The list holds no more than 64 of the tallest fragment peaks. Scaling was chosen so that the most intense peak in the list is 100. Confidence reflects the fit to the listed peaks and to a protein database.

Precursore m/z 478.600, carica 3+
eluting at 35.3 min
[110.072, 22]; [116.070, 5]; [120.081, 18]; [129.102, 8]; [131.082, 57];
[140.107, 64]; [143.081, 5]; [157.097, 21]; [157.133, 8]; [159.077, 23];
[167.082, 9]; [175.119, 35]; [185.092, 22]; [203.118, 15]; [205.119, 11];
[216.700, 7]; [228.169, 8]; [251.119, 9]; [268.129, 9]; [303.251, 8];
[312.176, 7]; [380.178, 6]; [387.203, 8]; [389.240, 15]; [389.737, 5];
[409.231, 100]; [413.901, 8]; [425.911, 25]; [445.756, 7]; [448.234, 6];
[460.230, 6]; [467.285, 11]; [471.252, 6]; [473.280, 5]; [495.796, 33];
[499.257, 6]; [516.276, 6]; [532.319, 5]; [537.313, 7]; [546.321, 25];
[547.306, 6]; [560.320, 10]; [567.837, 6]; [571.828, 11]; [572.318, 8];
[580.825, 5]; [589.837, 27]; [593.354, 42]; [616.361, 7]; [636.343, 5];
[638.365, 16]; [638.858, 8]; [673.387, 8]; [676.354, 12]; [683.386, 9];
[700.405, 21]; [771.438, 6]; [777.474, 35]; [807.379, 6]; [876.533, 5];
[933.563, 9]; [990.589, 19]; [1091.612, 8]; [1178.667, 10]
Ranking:
- SAPSTGGVK(prop)K(prop)PHR	90%
Mods: propionylation on K9 and propionylation on K10
Intensity explained: 61%
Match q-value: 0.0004
Precursor neutral mass: 1432.778 Da
Stretches of unproven order: S1-A2, G7-V8
Explained peaks:
110.072 → H immonium
129.102 → int GV-CO
131.082 → a2
157.097 → int GV
159.077 → b2
167.082 → int PS-H2O
175.119 → y1
185.092 → int PS
205.119 → y3(2+)
312.176 → y2
389.240 → y5(2+)
409.231 → y3
425.911 → y11(3+)
467.285 → y7(2+)
495.796 → y8(2+)
537.313 → y9-H2O(2+)
546.321 → y9(2+)
589.837 → y10(2+)
593.354 → y4
638.365 → y11(2+)
777.474 → y5
933.563 → y7
990.589 → y8
1178.667 → y10

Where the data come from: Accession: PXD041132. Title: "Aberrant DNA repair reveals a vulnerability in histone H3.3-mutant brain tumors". The sample material stems from Homo sapiens. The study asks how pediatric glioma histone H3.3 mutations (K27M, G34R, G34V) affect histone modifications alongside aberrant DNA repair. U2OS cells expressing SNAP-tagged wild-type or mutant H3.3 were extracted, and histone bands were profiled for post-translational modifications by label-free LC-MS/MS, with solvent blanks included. The peptides come from proteins digested with trypsin. Instrument = Q Exactive HF; fragmentation = HCD.